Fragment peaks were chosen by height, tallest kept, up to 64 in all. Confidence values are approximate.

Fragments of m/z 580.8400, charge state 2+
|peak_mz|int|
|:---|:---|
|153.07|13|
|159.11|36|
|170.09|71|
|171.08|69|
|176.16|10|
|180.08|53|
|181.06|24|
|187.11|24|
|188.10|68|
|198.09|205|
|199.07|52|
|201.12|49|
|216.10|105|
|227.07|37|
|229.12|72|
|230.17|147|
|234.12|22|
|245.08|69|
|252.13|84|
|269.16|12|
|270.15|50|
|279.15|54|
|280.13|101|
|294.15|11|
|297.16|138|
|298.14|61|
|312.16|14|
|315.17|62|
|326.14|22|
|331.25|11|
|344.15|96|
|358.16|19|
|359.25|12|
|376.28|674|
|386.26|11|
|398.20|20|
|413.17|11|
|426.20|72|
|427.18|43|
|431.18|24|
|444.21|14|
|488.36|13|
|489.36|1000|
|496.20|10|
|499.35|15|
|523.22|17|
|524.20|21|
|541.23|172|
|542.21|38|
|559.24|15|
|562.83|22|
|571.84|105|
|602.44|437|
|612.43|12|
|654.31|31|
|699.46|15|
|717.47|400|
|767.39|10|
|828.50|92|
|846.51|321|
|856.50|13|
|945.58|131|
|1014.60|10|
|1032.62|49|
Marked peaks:
159.11 → int SV-CO
187.11 → int SV
188.10 → a2
198.09 → b2-H2O
199.07 → b2-NH3
201.12 → int VE-CO
216.10 → b2
227.07 → int ED-H2O
229.12 → int VE
230.17 → cleaved tag
245.08 → int ED
297.16 → b3-H2O
298.14 → b3-NH3
315.17 → b3
326.14 → int VED-H2O
344.15 → int VED
358.16 → int EDI
359.25 → y1-NH3
376.28 → y1
426.20 → b4-H2O
427.18 → b4-NH3
431.18 → int SVED
444.21 → b4
489.36 → y2
541.23 → b5-H2O
542.21 → b5-NH3
559.24 → b5
571.84 → parent-H2O²⁺
602.44 → y3
654.31 → b6-H2O
699.46 → y4-H2O
717.47 → y4
767.39 → b7-H2O
828.50 → y5-H2O
846.51 → y5
945.58 → y6
1014.60 → y7-H2O
1032.62 → y7
Assignment: QSVEDILK[TMT6plex]
How sure: 0.99
Modifications: a TMT 6/10/11-plex tag on K8
Elemental formula: C48[13C]4H90N11[15N]O17
Intensity explained: 87%
Taxon: Mus musculus
Neutral mass: 1159.665 Da
Order not fixed by the main ion series: none

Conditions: The specimen is from Mus musculus. Experimental condition: run type: fraction series; material: liver; genotype: Hlcs floxed; time: 24 h fasted; tmt mix: eGFP-injected control and iCre-injected Hlcs liver knockout; fraction: 24. Digested with trypsin. Acquisition details: instrument Orbitrap Fusion Lumos, fragmentation HCD.